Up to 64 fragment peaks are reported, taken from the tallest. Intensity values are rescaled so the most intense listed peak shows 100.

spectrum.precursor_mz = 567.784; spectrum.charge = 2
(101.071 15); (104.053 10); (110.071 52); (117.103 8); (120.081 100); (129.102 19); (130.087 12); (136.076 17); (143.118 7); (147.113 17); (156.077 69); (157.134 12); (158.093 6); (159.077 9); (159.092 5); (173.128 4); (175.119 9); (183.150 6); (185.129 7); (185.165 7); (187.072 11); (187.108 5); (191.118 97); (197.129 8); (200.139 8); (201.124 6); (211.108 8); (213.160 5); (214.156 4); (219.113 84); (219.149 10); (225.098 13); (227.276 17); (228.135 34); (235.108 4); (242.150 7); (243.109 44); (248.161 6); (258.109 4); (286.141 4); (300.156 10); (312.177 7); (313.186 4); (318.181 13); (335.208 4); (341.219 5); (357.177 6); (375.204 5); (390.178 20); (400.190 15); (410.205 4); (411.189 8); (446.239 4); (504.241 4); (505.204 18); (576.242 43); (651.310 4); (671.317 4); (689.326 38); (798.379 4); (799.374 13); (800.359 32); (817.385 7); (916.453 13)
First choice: AFVQLADFSH
Estimated confidence: secure, 99%
Elemental formula: C53H75N13O15 | Matched intensity: 77% | Bond coverage: 8 of 9 | Precursor neutral mass: 1133.553 Da | Termini: one end was not made by the enzyme
Explained peaks:
120.081 → F immonium
191.118 → a2
219.113 → b2
156.077 → y1
110.071 → H immonium
243.109 → y2
576.242 → y5
689.326 → y6
228.135 → internal VQ
800.359 → y7-NH3
390.178 → y3
505.204 → y4
101.071 → Q immonium
400.190 → y7-H2O^2
916.453 → y8
225.098 → y2-H2O
799.374 → y7-H2O
318.181 → b3
157.134 → internal LA-CO
187.072 → internal AD
300.156 → internal LAD
159.077 → internal AD-CO
200.139 → internal VQ-CO
185.129 → internal LA
817.385 → y7
242.150 → internal QL
341.219 → internal VQL
375.204 → internal FVQ
235.108 → internal FS
214.156 → internal QL-CO
446.239 → b4
671.317 → y6-H2O
313.186 → internal QLA

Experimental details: Enzyme: trypsin. These are HCD spectra.